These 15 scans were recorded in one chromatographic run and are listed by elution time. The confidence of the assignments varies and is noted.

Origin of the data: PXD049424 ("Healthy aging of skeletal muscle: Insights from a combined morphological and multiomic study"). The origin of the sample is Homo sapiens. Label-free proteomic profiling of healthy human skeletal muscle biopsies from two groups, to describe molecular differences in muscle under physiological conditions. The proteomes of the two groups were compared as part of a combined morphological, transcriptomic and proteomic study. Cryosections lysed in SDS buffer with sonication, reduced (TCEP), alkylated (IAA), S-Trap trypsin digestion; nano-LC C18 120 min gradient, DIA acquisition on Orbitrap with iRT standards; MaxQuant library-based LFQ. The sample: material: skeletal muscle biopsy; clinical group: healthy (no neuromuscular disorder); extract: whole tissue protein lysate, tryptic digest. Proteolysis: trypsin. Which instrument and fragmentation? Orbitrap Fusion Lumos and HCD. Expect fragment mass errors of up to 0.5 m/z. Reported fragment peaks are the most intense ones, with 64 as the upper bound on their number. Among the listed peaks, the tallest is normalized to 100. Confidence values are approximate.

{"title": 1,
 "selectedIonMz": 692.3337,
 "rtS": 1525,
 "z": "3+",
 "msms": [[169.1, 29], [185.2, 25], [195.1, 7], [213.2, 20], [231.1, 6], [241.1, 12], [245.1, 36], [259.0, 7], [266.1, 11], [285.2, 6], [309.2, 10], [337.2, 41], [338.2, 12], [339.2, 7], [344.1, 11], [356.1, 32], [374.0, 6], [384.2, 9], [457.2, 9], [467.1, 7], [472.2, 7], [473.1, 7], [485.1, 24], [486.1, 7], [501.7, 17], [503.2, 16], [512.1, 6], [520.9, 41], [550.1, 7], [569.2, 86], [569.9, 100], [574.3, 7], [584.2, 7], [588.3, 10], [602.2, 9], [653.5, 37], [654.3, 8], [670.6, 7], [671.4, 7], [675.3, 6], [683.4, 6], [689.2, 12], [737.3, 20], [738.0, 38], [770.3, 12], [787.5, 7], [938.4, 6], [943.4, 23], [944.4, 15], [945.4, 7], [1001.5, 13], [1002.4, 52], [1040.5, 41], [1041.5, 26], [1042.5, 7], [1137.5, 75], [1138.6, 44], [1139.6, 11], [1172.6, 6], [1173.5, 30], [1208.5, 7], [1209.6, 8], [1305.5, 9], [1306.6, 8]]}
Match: EEN(deam)EVPAPAPPPEEPSKEK 99%
Peak labels: 231.1: a2+, 241.1: b2-H2O+, 259.0: b2+, 356.1: b3-H2O+, 374.0: b3+, 472.2: y8++, 485.1: b4-H2O+, 503.2: b4+, 520.9: y9++, 569.2: y10++, 574.3: a5+, 584.2: b5-H2O+, 588.3: y5+, 602.2: b5+, 653.5: y12++, 689.2: y13++, 737.3: y14++, 770.3: b7+, 938.4: b9+, 943.4: y8+, 944.4: y8+ iso1, 1040.5: y9+, 1041.5: y9+ iso1, 1137.5: y10+, 1138.6: y10+ iso1, 1208.5: y11+, 1305.5: y12+, 1306.6: y12+ iso1

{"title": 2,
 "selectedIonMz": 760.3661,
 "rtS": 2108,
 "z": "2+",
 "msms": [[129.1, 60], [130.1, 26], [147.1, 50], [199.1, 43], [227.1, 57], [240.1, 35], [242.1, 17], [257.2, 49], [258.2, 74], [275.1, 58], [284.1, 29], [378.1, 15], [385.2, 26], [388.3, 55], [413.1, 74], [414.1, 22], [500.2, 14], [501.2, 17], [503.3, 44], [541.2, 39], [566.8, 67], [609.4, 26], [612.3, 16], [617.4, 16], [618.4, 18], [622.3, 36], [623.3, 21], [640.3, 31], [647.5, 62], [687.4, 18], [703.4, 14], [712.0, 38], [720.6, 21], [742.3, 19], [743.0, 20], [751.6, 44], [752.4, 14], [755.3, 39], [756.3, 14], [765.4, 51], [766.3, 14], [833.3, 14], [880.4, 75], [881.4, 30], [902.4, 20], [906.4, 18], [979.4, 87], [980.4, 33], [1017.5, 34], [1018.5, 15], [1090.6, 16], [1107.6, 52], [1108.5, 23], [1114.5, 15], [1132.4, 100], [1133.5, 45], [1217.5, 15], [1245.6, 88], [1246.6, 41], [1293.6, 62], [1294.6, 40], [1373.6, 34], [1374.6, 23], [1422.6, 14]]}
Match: PEGEKVDFDDIQK 99%
Peak labels: 129.1: y1-H2O+, 147.1: y1+, 199.1: a2+, 227.1: b2+, 257.2: y2-H2O+, 275.1: y2+, 284.1: b3+, 385.2: a4+, 388.3: y3+, 413.1: b4+, 414.1: b4+ iso1, 503.3: y4+, 541.2: b5+, 566.8: b10++, 612.3: a6+, 618.4: y5+, 622.3: b6-H2O+, 640.3: b6+, 647.5: y11++, 687.4: b12++, 712.0: y12++, 751.6: parent-H2O++, 755.3: b7+, 756.3: b7+ iso1, 765.4: y6+, 766.3: y6+ iso1, 880.4: y7+, 881.4: y7+ iso1, 902.4: b8+, 979.4: y8+, 980.4: y8+ iso1, 1017.5: b9+, 1018.5: b9+ iso1, 1090.6: y9-NH3+, 1107.6: y9+, 1108.5: y9+ iso1, 1114.5: b10-H2O+, 1132.4: b10+, 1133.5: b10+ iso1, 1217.5: a11+, 1245.6: b11+, 1246.6: b11+ iso1, 1293.6: y11+, 1294.6: y11+ iso1, 1373.6: b12+, 1374.6: b12+ iso1, 1422.6: y12+

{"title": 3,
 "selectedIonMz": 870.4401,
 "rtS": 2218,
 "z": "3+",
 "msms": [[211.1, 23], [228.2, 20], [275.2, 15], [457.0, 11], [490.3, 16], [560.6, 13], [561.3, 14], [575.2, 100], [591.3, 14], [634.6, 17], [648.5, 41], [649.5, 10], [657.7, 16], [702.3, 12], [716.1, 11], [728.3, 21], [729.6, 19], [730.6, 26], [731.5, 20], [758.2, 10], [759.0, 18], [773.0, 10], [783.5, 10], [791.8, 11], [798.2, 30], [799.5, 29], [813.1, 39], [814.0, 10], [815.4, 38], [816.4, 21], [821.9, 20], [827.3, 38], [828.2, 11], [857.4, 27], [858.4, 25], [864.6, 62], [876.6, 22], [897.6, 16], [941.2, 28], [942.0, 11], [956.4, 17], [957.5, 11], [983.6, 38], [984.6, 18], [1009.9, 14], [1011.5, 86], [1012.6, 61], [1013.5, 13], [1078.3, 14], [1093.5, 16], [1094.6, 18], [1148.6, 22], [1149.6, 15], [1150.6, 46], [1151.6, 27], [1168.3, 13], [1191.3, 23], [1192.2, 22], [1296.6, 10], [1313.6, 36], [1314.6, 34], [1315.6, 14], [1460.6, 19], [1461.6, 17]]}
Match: ARPEFTLPVHFYGHVEHTSQGAK isolated at M+1 90%
Peak labels: 211.1: b2-NH3+, 228.2: b2+, 275.2: y3+, 457.0: b8++, 490.3: y5+, 591.3: y6+, 648.5: b11++, 657.7: y12++, 702.3: b6+, 728.3: y7+, 799.5: y14++, 815.4: b7+, 816.4: b7+ iso1, 827.3: b14++, 857.4: y8+, 876.6: b15++, 897.6: y16++, 941.2: b16++, 956.4: y9+, 957.5: y9+ iso1, 983.6: a9+, 1009.9: b17++, 1011.5: b9+, 1012.6: b9+ iso1, 1078.3: y19++, 1093.5: y10+, 1094.6: b19-H2O++, 1148.6: b10+, 1149.6: b10+ iso1, 1150.6: y11+, 1151.6: y11+ iso1, 1191.3: y21++, 1296.6: y12-NH3+, 1313.6: y12+, 1314.6: y12+ iso1, 1460.6: y13+, 1461.6: y13+ iso1

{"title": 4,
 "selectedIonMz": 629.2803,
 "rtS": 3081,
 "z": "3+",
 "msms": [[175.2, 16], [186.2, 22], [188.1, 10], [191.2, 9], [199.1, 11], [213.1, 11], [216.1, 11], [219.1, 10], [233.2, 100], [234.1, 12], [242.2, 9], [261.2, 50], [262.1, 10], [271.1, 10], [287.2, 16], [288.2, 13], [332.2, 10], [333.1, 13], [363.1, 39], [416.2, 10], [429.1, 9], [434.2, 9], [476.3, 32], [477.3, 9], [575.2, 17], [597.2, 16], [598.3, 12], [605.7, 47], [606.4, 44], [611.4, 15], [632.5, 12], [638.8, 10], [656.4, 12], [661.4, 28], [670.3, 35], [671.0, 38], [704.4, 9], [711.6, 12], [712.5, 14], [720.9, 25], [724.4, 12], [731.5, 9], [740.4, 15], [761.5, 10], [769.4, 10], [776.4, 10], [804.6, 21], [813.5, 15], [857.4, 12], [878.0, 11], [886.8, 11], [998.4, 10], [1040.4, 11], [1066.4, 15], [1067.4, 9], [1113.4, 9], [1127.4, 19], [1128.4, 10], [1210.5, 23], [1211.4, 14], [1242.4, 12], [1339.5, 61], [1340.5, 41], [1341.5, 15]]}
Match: IFANTPDSGC(gsh)VLGMR 85%
Peak labels: 175.2: y1+, 233.2: a2+, 261.2: b2+, 332.2: b3+, 363.1: y3+, 476.3: y4+, 477.3: y4+ iso1, 575.2: y5+, 656.4: b10++, 661.4: y10-H2O++, 670.3: y10++, 720.9: y11++, 813.5: y13++, 878.0: y14-H2O++, 886.8: y14++, 1040.4: y7+, 1127.4: y8+, 1128.4: y8+ iso1, 1242.4: y9+, 1339.5: y10+, 1340.5: y10+ iso1

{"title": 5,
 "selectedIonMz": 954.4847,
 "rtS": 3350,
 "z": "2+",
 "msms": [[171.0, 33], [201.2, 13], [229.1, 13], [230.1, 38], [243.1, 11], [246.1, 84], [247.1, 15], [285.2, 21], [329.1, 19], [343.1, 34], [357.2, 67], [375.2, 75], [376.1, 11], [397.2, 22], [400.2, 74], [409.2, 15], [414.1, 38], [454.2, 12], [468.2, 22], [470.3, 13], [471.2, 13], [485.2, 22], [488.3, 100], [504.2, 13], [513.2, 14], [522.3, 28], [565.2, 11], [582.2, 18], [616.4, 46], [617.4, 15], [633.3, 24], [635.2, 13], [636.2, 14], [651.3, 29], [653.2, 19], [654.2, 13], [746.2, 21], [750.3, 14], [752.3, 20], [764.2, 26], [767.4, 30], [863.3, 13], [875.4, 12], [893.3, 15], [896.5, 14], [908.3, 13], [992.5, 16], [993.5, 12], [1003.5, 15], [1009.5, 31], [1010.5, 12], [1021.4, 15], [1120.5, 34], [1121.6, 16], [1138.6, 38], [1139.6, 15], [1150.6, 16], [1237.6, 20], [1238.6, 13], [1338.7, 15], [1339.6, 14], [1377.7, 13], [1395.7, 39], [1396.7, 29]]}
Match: AVNDLGTVEIEC(triox)KLEVK 90%
Peak labels: 171.0: b2+, 229.1: y2-NH3+, 246.1: y2+, 285.2: b3+, 357.2: y3-H2O+, 375.2: y3+, 376.1: y3+ iso1, 400.2: b4+, 470.3: y4-H2O+, 485.2: a5+, 488.3: y4+, 513.2: b5+, 616.4: y5+, 617.4: y5+ iso1, 653.2: b7-H2O+, 750.3: y6-NH3+, 752.3: b8-H2O+, 767.4: y6+, 896.5: y7+, 992.5: y8-NH3+, 993.5: y8-NH3+ iso1, 1009.5: y8+, 1010.5: y8+ iso1, 1138.6: y9+, 1139.6: y9+ iso1, 1237.6: y10+, 1238.6: y10+ iso1, 1338.7: y11+, 1339.6: y11+ iso1, 1377.7: y12-H2O+, 1395.7: y12+, 1396.7: y12+ iso1

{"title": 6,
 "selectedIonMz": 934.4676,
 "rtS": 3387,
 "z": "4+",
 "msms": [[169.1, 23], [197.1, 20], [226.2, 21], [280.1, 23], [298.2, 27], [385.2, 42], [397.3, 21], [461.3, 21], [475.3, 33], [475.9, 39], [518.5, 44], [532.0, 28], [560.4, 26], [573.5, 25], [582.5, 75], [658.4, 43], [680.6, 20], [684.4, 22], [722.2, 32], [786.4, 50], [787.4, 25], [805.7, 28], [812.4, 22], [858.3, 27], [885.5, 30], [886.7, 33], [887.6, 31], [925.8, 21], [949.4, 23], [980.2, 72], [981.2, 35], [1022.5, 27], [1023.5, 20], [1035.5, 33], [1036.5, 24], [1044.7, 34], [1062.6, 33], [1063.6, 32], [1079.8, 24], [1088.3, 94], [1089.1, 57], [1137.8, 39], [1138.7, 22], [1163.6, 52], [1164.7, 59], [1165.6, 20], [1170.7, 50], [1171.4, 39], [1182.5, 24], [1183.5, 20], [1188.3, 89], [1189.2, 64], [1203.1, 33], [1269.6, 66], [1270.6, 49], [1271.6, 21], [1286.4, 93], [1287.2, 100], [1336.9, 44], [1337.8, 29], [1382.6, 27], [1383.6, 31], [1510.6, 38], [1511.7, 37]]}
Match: KPPVFDQHLTPVTVSEGEYVQ(deam)LSC(cam)HVQGSEPIR 65%; alternatively KPPVFDQHLTPVTVSEGEYVQLSC(cam)HVQ(deam)GSEPIR 10%; alternatively KPPVFDQHLTPVTVSEGEYVQLSC(cam)HVQGSEPIR isolated at M+1 10%
Peak labels (top candidate): 226.2: b2+, 385.2: y3+, 475.3: b8++, 532.0: b9++, 573.5: b10-H2O++, 582.5: b10++, 658.4: y6+, 680.6: b12++, 684.4: b6+, 786.4: y7+, 787.4: y7+ iso1, 812.4: b7+, 858.3: y23+++, 885.5: y8+, 949.4: b8+, 980.2: y17++, 1022.5: y9+, 1023.5: y9+ iso1, 1062.6: b9+, 1088.3: y19++, 1163.6: b10+, 1170.7: y31+++, 1182.5: y10+, 1183.5: y10+ iso1, 1203.1: y32+++, 1269.6: y11+, 1270.6: y11+ iso1, 1286.4: y23++, 1336.9: y24++, 1382.6: y12+, 1511.7: y13+

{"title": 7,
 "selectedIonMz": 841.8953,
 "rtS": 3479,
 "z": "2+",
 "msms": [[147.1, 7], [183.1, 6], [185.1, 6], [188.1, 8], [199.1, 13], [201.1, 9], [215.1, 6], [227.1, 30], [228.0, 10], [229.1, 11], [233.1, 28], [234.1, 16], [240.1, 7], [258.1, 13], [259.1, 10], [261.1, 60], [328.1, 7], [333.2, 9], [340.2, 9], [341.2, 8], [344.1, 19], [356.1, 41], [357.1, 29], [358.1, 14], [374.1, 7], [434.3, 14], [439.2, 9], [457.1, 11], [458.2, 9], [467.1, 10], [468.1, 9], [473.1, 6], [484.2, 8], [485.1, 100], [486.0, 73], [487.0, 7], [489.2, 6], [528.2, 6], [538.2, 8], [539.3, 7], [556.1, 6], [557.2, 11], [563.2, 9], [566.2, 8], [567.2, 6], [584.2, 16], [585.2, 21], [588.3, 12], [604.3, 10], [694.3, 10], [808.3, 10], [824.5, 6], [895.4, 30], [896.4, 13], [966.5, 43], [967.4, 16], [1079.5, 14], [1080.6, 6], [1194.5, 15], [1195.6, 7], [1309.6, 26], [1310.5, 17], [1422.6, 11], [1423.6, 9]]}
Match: MEIN(deam)DLASNMETVSK 50%; alternatively MEINDLASNMETVSK isolated at M+1 40%
Peak labels (top candidate): 147.1: y1+, 233.1: a2+, 234.1: y2+, 261.1: b2+, 333.2: y3+, 356.1: b3-H2O+, 374.1: b3+, 434.3: y4+, 439.2: y8-H2O++, 484.2: y9++, 489.2: b4+, 563.2: y5+, 604.3: b5+, 694.3: y6+, 808.3: y7+, 895.4: y8+, 896.4: y8+ iso1, 966.5: y9+, 967.4: y9+ iso1, 1079.5: y10+, 1080.6: y10+ iso1, 1194.5: y11+, 1195.6: y11+ iso1, 1309.6: y12+, 1310.5: y12+ iso1, 1422.6: y13+, 1423.6: y13+ iso1

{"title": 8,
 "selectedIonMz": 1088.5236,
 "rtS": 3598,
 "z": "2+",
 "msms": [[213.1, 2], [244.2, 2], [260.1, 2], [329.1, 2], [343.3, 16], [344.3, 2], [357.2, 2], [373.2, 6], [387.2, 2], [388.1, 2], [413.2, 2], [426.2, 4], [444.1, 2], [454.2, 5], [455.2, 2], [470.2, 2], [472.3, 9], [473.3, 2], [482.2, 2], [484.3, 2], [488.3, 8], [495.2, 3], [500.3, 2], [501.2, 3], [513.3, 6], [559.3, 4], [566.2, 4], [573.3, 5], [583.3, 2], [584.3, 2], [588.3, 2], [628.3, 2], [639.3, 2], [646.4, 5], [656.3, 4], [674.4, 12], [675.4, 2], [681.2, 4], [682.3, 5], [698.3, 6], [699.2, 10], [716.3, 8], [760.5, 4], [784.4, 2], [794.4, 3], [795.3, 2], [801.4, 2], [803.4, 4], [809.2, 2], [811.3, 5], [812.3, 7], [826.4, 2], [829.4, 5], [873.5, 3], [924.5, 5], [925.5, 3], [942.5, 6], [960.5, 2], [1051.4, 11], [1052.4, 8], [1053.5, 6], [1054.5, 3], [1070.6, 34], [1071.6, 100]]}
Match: VLAENEIGIGEPC(triox)ETTEPVK 85%
Peak labels: 343.3: y3+, 454.2: y4-H2O+, 472.3: y4+, 473.3: y4+ iso1, 573.3: y5+, 628.3: a6+, 639.3: b6-NH3+, 656.3: b6+, 674.4: y6+, 675.4: y6+ iso1, 803.4: y7+, 1051.4: y9+, 1052.4: y9+ iso1

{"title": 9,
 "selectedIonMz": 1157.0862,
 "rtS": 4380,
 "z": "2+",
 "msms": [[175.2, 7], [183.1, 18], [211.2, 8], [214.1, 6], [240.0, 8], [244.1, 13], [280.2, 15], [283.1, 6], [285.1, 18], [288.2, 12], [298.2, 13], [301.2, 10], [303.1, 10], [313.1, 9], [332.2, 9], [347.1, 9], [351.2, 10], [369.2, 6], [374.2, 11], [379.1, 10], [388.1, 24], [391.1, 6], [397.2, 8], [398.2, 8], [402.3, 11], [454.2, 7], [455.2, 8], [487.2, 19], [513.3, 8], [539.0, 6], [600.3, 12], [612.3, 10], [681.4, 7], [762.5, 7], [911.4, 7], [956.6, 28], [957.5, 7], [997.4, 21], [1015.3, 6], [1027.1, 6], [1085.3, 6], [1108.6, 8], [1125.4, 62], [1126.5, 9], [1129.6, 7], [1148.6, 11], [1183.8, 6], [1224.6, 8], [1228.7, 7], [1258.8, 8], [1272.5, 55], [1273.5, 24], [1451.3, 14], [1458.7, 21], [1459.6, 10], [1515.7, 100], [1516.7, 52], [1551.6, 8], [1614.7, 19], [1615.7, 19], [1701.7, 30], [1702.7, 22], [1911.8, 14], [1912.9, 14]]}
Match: VSGSAPISVGWFQD(-h2o)GNEIVSGPK 60%; alternatively VSGSAPISVGWFQDGNE(-h2o)IVSGPK 25%
Peak labels (top candidate): 244.1: y2+ or b3+, 283.1: y3-H2O+, 301.2: y3+, 303.1: a4+, 313.1: b4-H2O+, 374.2: a5+, 388.1: y4+, 487.2: y5+, 600.3: y6+, 612.3: b7+, 681.4: b8-H2O+, 956.6: y18++, 997.4: y10+, 1125.4: y11+, 1126.5: y11+ iso1, 1272.5: y12+, 1273.5: y12+ iso1, 1458.7: y13+, 1459.6: y13+ iso1, 1515.7: y14+, 1516.7: y14+ iso1, 1614.7: y15+, 1615.7: y15+ iso1, 1701.7: y16+, 1702.7: y16+ iso1, 1911.8: y18+, 1912.9: y18+ iso1

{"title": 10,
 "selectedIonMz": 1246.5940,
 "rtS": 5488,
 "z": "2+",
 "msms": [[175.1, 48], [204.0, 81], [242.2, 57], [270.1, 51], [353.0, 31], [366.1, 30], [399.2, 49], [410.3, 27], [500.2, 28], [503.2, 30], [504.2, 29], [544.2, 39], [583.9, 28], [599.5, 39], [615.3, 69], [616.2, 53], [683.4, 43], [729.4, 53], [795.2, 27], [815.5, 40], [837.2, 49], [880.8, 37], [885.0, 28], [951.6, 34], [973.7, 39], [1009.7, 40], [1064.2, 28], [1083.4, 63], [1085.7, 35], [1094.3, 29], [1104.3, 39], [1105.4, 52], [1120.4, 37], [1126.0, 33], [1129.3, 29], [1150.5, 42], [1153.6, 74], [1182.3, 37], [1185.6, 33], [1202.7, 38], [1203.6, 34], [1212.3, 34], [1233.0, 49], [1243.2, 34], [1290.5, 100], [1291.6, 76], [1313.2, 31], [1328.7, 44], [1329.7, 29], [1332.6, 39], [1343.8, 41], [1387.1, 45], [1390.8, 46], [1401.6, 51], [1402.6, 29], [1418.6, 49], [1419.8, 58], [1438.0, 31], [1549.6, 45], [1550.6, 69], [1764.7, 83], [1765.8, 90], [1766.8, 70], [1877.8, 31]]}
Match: (fo)-KLETDISQMQGEMEDILQEAR 55%; alternatively K(fo)LETDISQMQGEMEDILQEAR 30%
Peak labels (top candidate): 175.1: y1+, 242.2: a2+, 270.1: b2+, 399.2: b3+, 500.2: b4+, 503.2: y4+, 615.3: b5+, 729.4: y6+, 815.5: b7+, 1104.3: y9+, 1290.5: y11+, 1291.6: y11+ iso1, 1418.6: y12+, 1549.6: y13+, 1764.7: y15+, 1765.8: y15+ iso1, 1877.8: y16+

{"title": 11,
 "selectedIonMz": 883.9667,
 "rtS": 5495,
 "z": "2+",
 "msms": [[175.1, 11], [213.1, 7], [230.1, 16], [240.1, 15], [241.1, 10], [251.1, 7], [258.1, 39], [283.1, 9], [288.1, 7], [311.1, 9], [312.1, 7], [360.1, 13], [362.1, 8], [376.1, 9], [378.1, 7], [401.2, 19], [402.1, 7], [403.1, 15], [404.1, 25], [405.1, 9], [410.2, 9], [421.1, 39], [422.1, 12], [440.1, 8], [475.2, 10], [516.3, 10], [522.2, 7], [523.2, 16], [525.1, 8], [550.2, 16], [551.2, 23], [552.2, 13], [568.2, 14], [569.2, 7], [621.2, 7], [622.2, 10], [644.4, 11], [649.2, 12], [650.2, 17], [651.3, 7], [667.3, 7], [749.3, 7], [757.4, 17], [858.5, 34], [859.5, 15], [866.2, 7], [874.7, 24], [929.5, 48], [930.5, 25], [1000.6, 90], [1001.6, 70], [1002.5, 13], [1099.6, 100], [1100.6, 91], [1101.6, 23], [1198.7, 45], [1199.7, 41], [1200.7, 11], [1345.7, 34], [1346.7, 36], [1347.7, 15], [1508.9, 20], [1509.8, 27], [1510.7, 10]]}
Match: QEYFVVAATLQDIIR isolated at M+1 70%
Peak labels: 175.1: y1+, 230.1: a2+, 240.1: b2-H2O+, 258.1: b2+, 288.1: y2+, 401.2: y3+, 403.1: b3-H2O+, 404.1: b3-NH3+, 405.1: b3-NH3+ iso1, 421.1: b3+, 422.1: b3+ iso1, 516.3: y4+, 550.2: b4-H2O+, 551.2: b4-NH3+, 568.2: b4+, 569.2: b4+ iso1, 644.4: y5+, 649.2: b5-H2O+, 650.2: b5-NH3+, 651.3: b5-NH3+ iso1, 667.3: b5+, 749.3: b6-NH3+, 757.4: y6+, 858.5: y7+, 859.5: y7+ iso1, 874.7: parent-H2O++, 929.5: y8+, 930.5: y8+ iso1, 1000.6: y9+, 1001.6: y9+ iso1, 1099.6: y10+, 1198.7: y11+, 1199.7: y11+ iso1, 1345.7: y12+, 1346.7: y12+ iso1, 1508.9: y13+

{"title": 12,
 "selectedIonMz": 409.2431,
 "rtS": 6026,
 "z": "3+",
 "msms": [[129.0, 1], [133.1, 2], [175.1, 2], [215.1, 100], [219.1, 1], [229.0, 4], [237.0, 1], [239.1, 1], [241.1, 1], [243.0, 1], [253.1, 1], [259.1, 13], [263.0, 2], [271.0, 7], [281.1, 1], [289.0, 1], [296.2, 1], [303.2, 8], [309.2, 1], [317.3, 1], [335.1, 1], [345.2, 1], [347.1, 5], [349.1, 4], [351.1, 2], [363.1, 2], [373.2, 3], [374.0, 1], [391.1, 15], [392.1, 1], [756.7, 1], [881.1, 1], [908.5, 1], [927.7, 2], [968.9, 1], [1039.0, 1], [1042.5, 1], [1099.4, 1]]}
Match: not identified

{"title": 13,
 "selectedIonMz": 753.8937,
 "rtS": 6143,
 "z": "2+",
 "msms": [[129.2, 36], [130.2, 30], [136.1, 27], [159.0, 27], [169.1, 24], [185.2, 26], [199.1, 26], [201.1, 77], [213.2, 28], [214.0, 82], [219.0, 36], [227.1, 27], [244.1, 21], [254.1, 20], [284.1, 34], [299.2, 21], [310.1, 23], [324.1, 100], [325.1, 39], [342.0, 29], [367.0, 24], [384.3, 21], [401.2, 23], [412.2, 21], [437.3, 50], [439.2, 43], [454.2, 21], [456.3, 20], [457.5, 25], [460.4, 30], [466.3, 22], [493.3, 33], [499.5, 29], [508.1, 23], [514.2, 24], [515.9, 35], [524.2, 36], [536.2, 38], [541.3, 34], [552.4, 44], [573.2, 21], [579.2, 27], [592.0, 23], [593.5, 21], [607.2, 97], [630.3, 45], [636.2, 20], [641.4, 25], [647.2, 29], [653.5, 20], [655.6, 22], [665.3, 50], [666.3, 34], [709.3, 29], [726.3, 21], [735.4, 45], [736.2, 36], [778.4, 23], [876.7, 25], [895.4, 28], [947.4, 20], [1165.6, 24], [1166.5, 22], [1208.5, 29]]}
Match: (fo)-NAQPLLLVGPEGAEA 90%
Peak labels: 201.1: y2-H2O+, 214.0: b2+, 219.0: y2+, 324.1: b3-H2O+, 342.0: b3+, 439.2: b4+, 552.4: b5+, 573.2: y6+, 630.3: y7+, 665.3: b6+, 778.4: b7+, 1165.6: y12+, 1166.5: y12+ iso1

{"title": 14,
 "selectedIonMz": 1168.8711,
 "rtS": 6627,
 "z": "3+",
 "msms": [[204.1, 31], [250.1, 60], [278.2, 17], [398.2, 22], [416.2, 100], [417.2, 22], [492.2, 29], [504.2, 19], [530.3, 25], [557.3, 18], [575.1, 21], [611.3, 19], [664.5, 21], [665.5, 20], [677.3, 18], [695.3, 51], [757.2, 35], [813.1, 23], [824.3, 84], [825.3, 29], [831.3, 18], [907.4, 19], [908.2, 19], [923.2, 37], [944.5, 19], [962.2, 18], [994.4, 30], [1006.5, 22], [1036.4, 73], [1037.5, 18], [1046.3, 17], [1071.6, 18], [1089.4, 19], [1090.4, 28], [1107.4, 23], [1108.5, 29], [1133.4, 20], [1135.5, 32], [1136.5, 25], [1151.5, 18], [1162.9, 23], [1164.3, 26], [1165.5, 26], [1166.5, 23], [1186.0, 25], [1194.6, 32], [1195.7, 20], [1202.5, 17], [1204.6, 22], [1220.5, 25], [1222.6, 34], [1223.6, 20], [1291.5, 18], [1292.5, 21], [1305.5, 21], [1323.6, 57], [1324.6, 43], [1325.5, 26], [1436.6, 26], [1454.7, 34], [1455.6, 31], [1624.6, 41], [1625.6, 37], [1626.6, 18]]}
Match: NYDGDVQSDILAQGFGSLGLMTSVLVC(gsh)PDGK 90%
Peak labels: 204.1: y2+, 250.1: a2+, 278.2: b2+, 398.2: y4-H2O+, 416.2: y4+, 417.2: y4+ iso1, 824.3: y5+, 825.3: y5+ iso1, 923.2: y6+, 994.4: b9+, 1036.4: y7+, 1037.5: y7+ iso1, 1089.4: b10-H2O+, 1090.4: b10-NH3+, 1107.4: b10+ or y19++, 1135.5: y8+, 1136.5: y8+ iso1, 1162.9: parent-H2O+++, 1186.0: b23++, 1202.5: b11-H2O+, 1220.5: b11+, 1222.6: y9+, 1223.6: y9+ iso1, 1291.5: b12+ or b25++, 1305.5: y10-H2O+, 1323.6: y10+, 1324.6: y10+ iso1, 1436.6: y11-H2O+, 1454.7: y11+, 1455.6: y11+ iso1, 1624.6: y13+, 1625.6: y13+ iso1

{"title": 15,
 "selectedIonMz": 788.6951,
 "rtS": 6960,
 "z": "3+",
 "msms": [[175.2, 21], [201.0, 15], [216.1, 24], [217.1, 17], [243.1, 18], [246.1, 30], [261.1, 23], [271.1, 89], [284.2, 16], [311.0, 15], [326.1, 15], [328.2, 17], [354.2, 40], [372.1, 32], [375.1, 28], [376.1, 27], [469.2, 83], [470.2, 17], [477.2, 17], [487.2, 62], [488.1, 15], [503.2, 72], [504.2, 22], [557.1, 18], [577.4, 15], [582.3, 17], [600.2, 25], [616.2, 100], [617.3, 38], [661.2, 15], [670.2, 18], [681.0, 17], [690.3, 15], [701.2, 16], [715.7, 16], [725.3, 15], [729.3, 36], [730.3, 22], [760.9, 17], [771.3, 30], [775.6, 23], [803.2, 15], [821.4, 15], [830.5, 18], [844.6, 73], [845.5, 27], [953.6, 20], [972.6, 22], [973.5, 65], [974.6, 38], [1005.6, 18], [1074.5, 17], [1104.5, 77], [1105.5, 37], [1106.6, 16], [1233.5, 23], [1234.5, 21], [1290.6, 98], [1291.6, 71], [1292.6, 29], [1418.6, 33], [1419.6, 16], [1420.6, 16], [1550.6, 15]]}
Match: (fo)-LETDISQMQGEMEDILQEAR 85%
Peak labels: 175.2: y1+, 246.1: y2+, 271.1: b2+, 354.2: b3-H2O+, 372.1: b3+, 375.1: y3+, 469.2: b4-H2O+, 470.2: b4-H2O+ iso1, 487.2: b4+, 488.1: b4+ iso1, 503.2: y4+, 504.2: y4+ iso1, 582.3: b5-H2O+, 600.2: b5+, 616.2: y5+, 729.3: y6+, 730.3: y6+ iso1, 760.9: b13++, 775.6: y13++, 830.5: y14-H2O++, 844.6: y7+, 845.5: y7+ iso1, 973.5: y8+, 974.6: y8+ iso1, 1074.5: b9+, 1104.5: y9+, 1105.5: y9+ iso1, 1233.5: y10+, 1234.5: y10+ iso1, 1290.6: y11+, 1291.6: y11+ iso1, 1418.6: y12+, 1419.6: y12+ iso1